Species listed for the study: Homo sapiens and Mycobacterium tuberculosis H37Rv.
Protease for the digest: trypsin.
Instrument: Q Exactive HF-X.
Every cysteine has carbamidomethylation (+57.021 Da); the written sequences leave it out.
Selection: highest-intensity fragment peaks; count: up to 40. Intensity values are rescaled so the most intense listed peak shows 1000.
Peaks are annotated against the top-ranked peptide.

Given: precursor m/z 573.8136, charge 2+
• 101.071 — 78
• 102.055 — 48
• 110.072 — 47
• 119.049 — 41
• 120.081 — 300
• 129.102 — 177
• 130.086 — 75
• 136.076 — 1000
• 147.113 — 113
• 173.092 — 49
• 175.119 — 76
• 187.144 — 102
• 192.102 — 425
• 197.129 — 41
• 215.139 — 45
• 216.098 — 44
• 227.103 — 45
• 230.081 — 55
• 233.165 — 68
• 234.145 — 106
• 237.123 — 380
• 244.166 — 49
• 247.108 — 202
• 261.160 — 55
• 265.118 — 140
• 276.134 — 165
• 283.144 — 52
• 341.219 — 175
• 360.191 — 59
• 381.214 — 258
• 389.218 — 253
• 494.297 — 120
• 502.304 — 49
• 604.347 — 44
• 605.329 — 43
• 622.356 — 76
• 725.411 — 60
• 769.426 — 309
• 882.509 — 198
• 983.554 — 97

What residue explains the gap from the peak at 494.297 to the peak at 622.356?
The gap equals 128.059 and corresponds to glutamine (Q), which has a residue mass of 128.059.

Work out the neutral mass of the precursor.
Multiplying (m/z − 1.00728) by 2 gives a neutral mass of 1145.613 Da.

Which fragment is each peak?
147.113 y1 | 234.145 y2 | 381.214 y3 | 494.297 y4 | 622.356 y5 | 769.426 y6 | 882.509 y7 | 983.554 y8 | 265.118 b2 | 129.102 y1-H2O | 130.086 y1-NH3 | 604.347 y5-H2O | 605.329 y5-NH3 | 247.108 b2-H2O | 360.191 b3-H2O | 237.123 a2 | 187.144 int(TL-CO) | 197.129 int(TL-H2O) | 215.139 int(TL) | 233.165 int(LF-CO) | 261.160 int(LF) | 276.134 int(FQ) | 389.218 int(LFQ) | 502.304 int(LFQI) | 101.071 imm Q | 120.081 imm F | 136.076 imm Y

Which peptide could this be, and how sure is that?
{"YTLFQIFSK": "99%"}

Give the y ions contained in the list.
y1, y2, y3, y4, y5, y6, y7 and y8.

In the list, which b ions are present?
b2.